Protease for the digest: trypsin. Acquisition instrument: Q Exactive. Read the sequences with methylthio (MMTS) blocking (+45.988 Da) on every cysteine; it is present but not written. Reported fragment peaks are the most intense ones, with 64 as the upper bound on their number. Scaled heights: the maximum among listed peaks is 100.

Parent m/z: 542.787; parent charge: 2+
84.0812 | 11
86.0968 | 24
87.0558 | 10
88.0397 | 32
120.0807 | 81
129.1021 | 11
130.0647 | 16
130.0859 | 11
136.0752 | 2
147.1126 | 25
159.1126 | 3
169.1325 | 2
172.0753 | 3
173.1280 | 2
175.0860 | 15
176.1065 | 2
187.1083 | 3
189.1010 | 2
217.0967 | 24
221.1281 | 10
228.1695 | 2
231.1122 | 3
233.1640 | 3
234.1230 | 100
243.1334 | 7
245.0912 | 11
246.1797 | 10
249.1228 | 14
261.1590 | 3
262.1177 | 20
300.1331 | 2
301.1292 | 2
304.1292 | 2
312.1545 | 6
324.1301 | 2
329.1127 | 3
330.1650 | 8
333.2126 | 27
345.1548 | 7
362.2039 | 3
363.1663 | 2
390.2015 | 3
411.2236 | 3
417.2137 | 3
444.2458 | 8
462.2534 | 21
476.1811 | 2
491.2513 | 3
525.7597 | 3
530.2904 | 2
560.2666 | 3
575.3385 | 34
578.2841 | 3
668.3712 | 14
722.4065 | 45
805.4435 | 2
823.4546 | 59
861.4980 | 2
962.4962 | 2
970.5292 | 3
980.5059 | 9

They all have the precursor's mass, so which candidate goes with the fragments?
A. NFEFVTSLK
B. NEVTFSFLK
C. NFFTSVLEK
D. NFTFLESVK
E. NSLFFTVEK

Choose D, NFTFLESVK. A count of matched b and y ions gives 4 for A, 2 for B, 5 for C, 10 for D and 2 for E.

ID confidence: firm, 99%
Explained peaks: y1 (147.1126), y2 (246.1797), y3 (333.2126), y4 (462.2534), y5 (575.3385), y6 (722.4065), y7 (823.4546), y8 (970.5292), b2 (262.1177), b3 (363.1663), y1-H2O (129.1021), y1-NH3 (130.0859), y2-H2O (228.1695), y4-H2O (444.2458), y7-H2O (805.4435), b2-NH3 (245.0912), b3-H2O (345.1548), a1 (87.0558), a2 (234.1230), SV-CO internal (159.1126), SV internal (187.1083), FT-CO internal (221.1281), FT-H2O internal (231.1122), FL-CO internal (233.1640), LE internal (243.1334), FT internal (249.1228), FL internal (261.1590), LES-H2O internal (312.1545), LES internal (330.1650), TFL internal (362.2039), FLE internal (390.2015), TFLE internal (491.2513), immonium K-NH3 (84.0812), immonium L/I (86.0968), immonium F (120.0807)